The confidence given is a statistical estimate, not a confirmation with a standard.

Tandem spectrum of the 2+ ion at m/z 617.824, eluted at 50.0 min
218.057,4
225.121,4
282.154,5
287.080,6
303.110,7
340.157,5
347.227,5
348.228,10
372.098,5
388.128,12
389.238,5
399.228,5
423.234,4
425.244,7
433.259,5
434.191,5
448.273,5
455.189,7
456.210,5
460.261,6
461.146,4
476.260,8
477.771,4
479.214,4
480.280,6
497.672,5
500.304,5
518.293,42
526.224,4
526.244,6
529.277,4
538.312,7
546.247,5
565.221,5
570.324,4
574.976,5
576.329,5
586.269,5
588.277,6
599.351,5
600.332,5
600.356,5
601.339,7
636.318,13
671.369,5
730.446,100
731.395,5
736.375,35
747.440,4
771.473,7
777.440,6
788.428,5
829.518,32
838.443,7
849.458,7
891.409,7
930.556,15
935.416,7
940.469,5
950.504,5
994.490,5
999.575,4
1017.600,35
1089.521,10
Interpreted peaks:
- y(3), 347.227
- y(5), 518.293
- y(7), 730.446
- y(8), 829.518
- y(9), 930.556
- y(10), 1017.600
- b(2), 218.057
- y(6)-H2O, 599.351
- y(6)-NH3, 600.332
- y(10)-H2O, 999.575
- y(10)-H2O 2+, 500.304
- b(3)-H2O, 287.080
- b(4)-H2O, 388.128
Possible sequences:
#1 GC(+57.02)STVIVGNSLK: secure
PTMs: carbamidomethylation on C2
Share of listed intensity explained: 45%
Backbone bonds with an ion: 6 of 11
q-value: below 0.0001
Observed mass: 1233.633 Da
Stretches of unproven order: G1-C2, I6-V7, G8-N9, S10-K12

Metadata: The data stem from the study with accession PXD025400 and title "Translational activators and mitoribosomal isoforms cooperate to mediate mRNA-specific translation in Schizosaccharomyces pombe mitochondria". The material is from Schizosaccharomyces pombe 927. Conditions of this sample: material: mitochondria; extract: anti-cMyc immunoprecipitate. Peptides were generated by digestion with trypsin. Analysis was carried out on timsTOF Pro.